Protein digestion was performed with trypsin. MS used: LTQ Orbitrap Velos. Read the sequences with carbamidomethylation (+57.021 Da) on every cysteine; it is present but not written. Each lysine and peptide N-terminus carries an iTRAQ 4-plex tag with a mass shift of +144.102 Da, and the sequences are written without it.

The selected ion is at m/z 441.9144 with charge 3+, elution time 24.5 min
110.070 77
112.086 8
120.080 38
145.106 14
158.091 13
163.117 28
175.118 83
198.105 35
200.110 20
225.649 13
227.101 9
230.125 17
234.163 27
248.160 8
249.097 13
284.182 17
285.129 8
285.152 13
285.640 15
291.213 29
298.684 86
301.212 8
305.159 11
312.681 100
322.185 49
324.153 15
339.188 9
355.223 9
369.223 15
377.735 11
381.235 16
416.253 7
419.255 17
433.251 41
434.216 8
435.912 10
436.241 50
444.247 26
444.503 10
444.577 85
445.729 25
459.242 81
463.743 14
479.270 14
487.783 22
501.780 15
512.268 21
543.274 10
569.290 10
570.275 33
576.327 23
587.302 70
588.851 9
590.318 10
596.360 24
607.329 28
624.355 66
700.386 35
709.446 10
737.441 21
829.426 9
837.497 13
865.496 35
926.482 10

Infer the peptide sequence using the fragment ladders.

The precursor ion at m/z 441.9144 carries charge 3+, so its neutral mass is 1322.721 Da.

y series (read from the C-terminus; start 19.018, water plus a proton):
y1 175.118: +156.100 = R
y2 322.185: +147.067 = F
y3 459.242: +137.057 = H
y4 587.302: +128.060 = Q
y5 700.386: +113.084 = L/I
y6 829.426: +129.040 = E
y7 926.482: +97.056 = P
The last y ion falls 397.25 short of MH+, which corresponds to tentatively P + R, after taking off the terminal +144.10, order unknown

b series, read from the N-terminus, beginning at a proton (1.007):
b1 301.212: +300.205 = R with the terminal +144.10
b? 624.355: +323.143 = tentatively H + W, order unknown
b? 737.441: +113.086 = L/I
b? 865.496: +128.055 = Q
Whole peptide (MH+, less water) minus the last b ion: 440.22 = a gap of unknown composition

Across the two ladders, b 301.212 to the complement of y 926.482: 97.04 = P

The matching sequence is RPPEIQHFR, which has a calculated mass of 1322.733 Da. Note that the steps do not separate L from I.

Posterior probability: 99%
Assignments: y1 = 175.12, y2 = 322.19, y3 = 459.24, y3++ = 230.13, y4 = 587.30, y5 = 700.39, y6 = 829.43, y7 = 926.48, y7++ = 463.74, y8++ = 512.27, b1 = 301.21, b3++ = 248.16, b4 = 624.36, b4++ = 312.68, b5 = 737.44, b5++ = 369.22, b6 = 865.50, b6++ = 433.25, b7++ = 501.78, y1-NH3 = 158.09, y2-NH3 = 305.16, y4-H2O = 569.29, y4-NH3 = 570.28, y4-NH3++ = 285.64, b2-NH3 = 381.24, b4-NH3 = 607.33, a4 = 596.36, a5 = 709.45, a6 = 837.50, p-H2O+++ = 435.91, p-NH3+++ = 436.24, int(PE) = 227.10, int(HF) = 285.13, int(PPE) = 324.15, imm(H) = 110.07, imm(R-NH3) = 112.09, imm(F) = 120.08, cleaved tag = 145.11